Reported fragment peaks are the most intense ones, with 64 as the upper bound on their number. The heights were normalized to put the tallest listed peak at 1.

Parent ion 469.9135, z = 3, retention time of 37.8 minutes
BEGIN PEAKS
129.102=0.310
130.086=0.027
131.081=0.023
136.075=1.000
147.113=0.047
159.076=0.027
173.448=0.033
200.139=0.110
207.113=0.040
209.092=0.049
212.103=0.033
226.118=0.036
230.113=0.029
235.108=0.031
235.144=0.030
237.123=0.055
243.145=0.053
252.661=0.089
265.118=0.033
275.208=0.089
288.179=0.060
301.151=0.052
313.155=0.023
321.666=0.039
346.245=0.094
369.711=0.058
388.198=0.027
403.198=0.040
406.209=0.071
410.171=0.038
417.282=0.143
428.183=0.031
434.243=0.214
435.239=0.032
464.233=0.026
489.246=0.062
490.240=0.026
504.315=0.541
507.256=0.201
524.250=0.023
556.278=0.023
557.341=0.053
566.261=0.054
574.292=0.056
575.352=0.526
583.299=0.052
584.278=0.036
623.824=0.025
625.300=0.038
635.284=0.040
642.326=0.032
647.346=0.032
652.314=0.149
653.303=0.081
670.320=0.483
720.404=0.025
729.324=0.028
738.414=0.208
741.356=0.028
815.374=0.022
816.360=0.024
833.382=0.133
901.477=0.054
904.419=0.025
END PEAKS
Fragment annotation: {"y1-H2O": 129.102, "y1-NH3": 130.086, "int. AS-CO": 131.081, "Imm-Y": 136.075, "y1": 147.113, "int. AS": 159.076, "int. AK": 200.139, "int. YA-CO": 207.113, "int. ASA-H2O": 212.103, "b2-NH3": 226.118, "int. ASA": 230.113, "int. YA": 235.108, "int. YT-CO": 237.123, "b2": 243.145, "y5^2": 252.661, "int. YT": 265.118, "y2": 275.208, "y6^2": 288.179, "int. ASAA": 301.151, "y3": 346.245, "y7^2": 369.711, "b3-H2O": 388.198, "b3": 406.209, "int. YTY-H2O": 410.171, "y4": 417.282, "int. YTY": 428.183, "parent-NH3^3": 464.233, "b4-H2O": 489.246, "y5": 504.315, "b4": 507.256, "int. KYTY": 556.278, "y6-H2O": 557.341, "y10-H2O^2": 574.292, "y6": 575.352, "y10^2": 583.299, "a5": 642.326, "y11^2": 647.346, "b5-H2O": 652.314, "b5": 670.320, "y7-H2O": 720.404, "y7": 738.414, "b6-H2O": 815.374, "b6-NH3": 816.360, "b6": 833.382, "y8": 901.477, "b7": 904.419}
Hits:
1. NKYTYYASAAKK (almost certain)
Modifications: none
Formula: C65H98N16O19
Calculated mass: 1406.7194 Da
Explained intensity: 86%
Backbone bonds with an ion: 11 of 11
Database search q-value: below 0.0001
Observed mass: 1406.719 Da
Residues the ladder does not order: none

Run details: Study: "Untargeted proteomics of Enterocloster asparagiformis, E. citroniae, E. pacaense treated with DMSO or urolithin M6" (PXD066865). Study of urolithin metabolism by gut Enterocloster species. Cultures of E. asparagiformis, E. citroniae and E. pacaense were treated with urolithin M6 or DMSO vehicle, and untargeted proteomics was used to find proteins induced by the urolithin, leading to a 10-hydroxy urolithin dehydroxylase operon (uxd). Sample conditions: material: cell lysate; treatment: vehicle (DMSO); time: 4 h. The proteins underwent trypsin digestion. Instrument of acquisition: Orbitrap Fusion.